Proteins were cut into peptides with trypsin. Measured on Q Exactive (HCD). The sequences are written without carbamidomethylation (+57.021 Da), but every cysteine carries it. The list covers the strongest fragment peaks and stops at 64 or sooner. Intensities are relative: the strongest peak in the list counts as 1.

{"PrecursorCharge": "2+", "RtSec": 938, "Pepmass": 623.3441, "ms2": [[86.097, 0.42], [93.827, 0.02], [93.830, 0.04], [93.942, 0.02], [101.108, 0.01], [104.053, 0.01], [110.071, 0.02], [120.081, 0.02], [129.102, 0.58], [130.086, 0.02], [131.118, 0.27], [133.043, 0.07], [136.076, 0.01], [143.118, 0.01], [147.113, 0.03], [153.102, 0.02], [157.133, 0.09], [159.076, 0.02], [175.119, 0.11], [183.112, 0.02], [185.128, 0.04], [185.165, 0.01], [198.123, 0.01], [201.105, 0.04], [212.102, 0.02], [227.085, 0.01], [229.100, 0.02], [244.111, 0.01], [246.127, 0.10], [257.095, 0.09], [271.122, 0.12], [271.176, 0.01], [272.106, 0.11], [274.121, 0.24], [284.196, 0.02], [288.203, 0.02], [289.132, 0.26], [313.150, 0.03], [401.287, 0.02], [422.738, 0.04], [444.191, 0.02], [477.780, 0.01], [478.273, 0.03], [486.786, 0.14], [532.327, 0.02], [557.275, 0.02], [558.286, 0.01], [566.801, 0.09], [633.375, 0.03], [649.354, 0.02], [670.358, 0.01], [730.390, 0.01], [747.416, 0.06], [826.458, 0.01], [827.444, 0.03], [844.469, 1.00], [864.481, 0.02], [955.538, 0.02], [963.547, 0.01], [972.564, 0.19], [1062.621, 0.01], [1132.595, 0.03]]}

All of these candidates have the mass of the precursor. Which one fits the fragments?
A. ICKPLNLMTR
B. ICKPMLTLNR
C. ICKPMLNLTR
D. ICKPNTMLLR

It's D: ICKPNTMLLR. Series b and y, matched ions: 9 for A, 9 for B, 9 for C and 13 for D.

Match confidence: firm
Fragment assignments: immonium L/I (86.097), immonium K (101.108), immonium M (104.053), immonium C(cam) (133.043), y1 (175.119), PN internal (212.102), a2 (246.127), y2-NH3 (271.176), b2 (274.121), y2 (288.203), CK internal (289.132), PNT internal (313.150), y3 (401.287), y7 2+ (422.738), PNTM internal (444.191), y8-H2O 2+ (477.780), y8-NH3 2+ (478.273), y8 2+ (486.786), y4 (532.327), PNTML internal (557.275), y9-NH3 2+ (558.286), y9 2+ (566.801), y5 (633.375), PNTMLL internal (670.358), y6-NH3 (730.390), y6 (747.416), y7-H2O (826.458), y7-NH3 (827.444), y7 (844.469), y8-NH3 (955.538), y8 (972.564), y9 (1132.595)